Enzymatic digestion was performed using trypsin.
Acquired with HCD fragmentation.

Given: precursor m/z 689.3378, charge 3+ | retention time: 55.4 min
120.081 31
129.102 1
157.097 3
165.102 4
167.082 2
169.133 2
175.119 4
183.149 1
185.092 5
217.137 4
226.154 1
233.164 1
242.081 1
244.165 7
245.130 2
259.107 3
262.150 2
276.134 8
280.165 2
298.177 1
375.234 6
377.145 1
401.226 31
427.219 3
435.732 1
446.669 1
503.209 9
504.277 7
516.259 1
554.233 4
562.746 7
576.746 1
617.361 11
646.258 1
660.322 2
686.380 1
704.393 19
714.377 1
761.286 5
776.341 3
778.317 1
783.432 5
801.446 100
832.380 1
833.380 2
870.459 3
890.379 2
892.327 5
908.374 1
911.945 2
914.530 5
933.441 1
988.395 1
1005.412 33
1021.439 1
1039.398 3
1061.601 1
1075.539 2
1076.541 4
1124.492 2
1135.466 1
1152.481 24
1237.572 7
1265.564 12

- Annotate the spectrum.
  y7 at 801.45; b8 at 1005.41; immonium F at 120.08; y7 2+ at 401.23; b9 at 1152.48; y6 at 704.39; b10 at 1265.56; y5 at 617.36; b8 2+ at 503.21; y4 at 504.28; a10 at 1237.57; y3 at 375.23; y8 at 914.53; y7-H2O at 783.43; PS internal at 185.09; a2 at 217.14; y1 at 175.12; PSLE internal at 427.22; PS-CO internal at 157.10; b6 at 776.34; LPS-H2O internal at 280.17; y2 at 262.15; b2 at 245.13; PS-H2O internal at 167.08; b7 at 890.38; a9 at 1124.49; b4 at 516.26; b9 2+ at 576.75; y6-H2O at 686.38; b8-NH3 at 988.40; LPS internal at 298.18; y9 at 1061.60; NDF internal at 377.15

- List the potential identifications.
  IMDRMENDFLPSLELSR, 99%